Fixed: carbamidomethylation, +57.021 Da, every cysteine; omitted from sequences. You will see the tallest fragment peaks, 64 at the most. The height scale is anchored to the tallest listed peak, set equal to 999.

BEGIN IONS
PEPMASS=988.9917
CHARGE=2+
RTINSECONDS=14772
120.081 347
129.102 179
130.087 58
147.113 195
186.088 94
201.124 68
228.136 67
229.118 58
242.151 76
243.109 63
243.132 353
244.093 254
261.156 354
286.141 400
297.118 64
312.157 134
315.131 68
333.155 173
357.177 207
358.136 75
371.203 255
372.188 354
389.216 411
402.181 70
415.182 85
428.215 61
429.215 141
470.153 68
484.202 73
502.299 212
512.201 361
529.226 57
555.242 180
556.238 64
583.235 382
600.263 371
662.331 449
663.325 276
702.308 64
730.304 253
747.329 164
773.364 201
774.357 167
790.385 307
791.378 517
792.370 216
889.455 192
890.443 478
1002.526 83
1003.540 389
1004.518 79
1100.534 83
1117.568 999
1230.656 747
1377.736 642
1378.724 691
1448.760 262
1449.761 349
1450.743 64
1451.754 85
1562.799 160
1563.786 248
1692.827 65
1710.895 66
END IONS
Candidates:
* GDLENAFLNLVQ[Deamidated]CIQNK (98%)
PTMs: deamidation on Q12 | Calculated mass: 1975.9673 Da | Mass error: +0.8 ppm | Matched intensity: 74% | Backbone bonds with an ion: 13 of 16 | Taxon: Homo sapiens | Residues whose order the peaks leave open: G1-L3, N9-L10
Fragment annotation:
  147.11 y1
  261.16 y2
  389.22 y3
  502.30 y4
  662.33 y5
  791.38 y6
  890.44 y7
  1117.57 y9
  1230.66 y10
  1377.74 y11
  1448.76 y12
  1562.80 y13
  286.14 b3
  415.18 b4
  529.23 b5
  600.26 b6
  747.33 b7
  129.10 y1-H2O
  130.09 y1-NH3
  371.20 y3-H2O
  372.19 y3-NH3
  774.36 y6-NH3
  1100.53 y9-NH3
  512.20 b5-NH3
  583.24 b6-NH3
  730.30 b7-NH3
  186.09 int NA
  201.12 int DL-CO
  228.14 int LN
  229.12 int DL
  242.15 int IQ
  243.11 int QN
  243.13 int LE
  244.09 int EN
  297.12 int ENA-H2O
  315.13 int ENA
  333.16 int NAF
  357.18 int LEN
  402.18 int CIQ
  428.22 int LENA
  120.08 imm F
  1449.76 y12 13C

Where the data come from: The sample derives from Homo sapiens. Recorded for this sample: material: cells; extract: HLA class I bound peptides (immunoprecipitation); fraction: SCX fraction 2. The method of fragmentation was HCD.